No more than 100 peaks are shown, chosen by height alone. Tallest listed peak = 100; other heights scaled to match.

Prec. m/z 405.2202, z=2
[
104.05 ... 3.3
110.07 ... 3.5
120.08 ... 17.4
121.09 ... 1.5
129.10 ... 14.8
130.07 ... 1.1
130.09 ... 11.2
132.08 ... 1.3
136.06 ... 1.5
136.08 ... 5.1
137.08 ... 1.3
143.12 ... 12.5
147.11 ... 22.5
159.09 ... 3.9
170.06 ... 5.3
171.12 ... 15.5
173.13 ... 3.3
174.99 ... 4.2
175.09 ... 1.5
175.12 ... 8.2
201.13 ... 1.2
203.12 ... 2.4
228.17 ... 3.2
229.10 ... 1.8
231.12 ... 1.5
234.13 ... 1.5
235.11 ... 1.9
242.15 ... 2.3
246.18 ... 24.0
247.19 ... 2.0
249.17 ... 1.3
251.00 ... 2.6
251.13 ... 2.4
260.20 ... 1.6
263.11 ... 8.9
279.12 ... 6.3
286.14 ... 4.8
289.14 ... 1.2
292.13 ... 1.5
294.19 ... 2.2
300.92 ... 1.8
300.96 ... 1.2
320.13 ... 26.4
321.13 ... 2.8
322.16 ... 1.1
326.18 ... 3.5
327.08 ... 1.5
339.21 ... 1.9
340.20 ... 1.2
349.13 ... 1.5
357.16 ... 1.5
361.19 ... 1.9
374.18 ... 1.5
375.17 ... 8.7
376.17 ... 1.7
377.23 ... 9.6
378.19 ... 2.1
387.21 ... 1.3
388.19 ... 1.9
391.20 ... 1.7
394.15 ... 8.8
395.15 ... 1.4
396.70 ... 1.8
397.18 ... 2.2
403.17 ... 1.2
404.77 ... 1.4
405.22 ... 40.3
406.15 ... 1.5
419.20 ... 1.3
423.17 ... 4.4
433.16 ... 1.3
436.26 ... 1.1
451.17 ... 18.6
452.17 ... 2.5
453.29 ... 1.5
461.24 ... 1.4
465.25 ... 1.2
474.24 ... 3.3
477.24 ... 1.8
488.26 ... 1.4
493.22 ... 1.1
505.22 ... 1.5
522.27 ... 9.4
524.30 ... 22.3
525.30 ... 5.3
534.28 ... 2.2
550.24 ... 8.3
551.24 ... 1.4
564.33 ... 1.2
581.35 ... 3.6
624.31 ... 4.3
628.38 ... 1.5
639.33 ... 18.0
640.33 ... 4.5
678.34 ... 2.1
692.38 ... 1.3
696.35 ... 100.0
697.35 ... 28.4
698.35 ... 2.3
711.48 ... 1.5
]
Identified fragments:
* 147.11 = y1 +K
* 246.18 = y2 +V
* 377.23 = y3 +M
* 524.30 = y4 +F
* 639.33 = y5 +D
* 696.35 = y6 +G
* 171.12 = b2 +LG
* 286.14 = b3 +D
* 129.10 = y1-H2O
* 130.09 = y1-NH3
* 228.17 = y2-H2O
* 678.34 = y6-H2O
* 143.12 = a2
* 203.12 = MV-CO internal
* 231.12 = MV internal
* 235.11 = DF-CO internal
* 251.13 = FM-CO internal
* 263.11 = DF internal
* 279.12 = FM internal
* 320.13 = GDF internal
* 378.19 = FMV internal
* 394.15 = DFM internal
* 451.17 = GDFM internal
* 493.22 = DFMV internal
* 104.05 = imm(M)
* 120.08 = imm(F)
* 121.09 = imm(F)+i
* 247.19 = y2+i
* 321.13 = GDF internal+i
* 395.15 = DFM internal+i
* 452.17 = GDFM internal+i
* 525.30 = y4+i
* 640.33 = y5+i
* 697.35 = y6+i
* 698.35 = y6+2i
Interpretation: LGDFMVK
ID confidence: near certain, 99%
Formula: C37H60N8O10S
Monoisotopic mass: 808.4153 Da
Precursor mass error: +13.0 ppm
Share of listed intensity explained: 68%
Bonds covered: 6 of 6
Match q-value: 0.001
Residues the ladder does not order: none
Further peaks fit a co-eluting peptide: KNPLAGLGGNFK [z=3] - y2 294.19, b3 340.20, b4 453.29, y4 465.25, y5 522.27, b6 581.35, y7 692.38

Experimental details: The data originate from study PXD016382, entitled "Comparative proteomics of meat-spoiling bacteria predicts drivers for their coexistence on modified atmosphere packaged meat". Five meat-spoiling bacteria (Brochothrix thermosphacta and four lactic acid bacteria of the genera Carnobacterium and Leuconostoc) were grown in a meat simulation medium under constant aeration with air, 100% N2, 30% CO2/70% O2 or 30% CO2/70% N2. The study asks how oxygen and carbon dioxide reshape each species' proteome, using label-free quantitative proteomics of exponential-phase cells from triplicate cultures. Conditions of this sample: material: bacterial cells; medium: meat simulation medium; time: exponential growth phase. Digestion was done with trypsin. Which instrument and fragmentation? Q Exactive HF-X and HCD.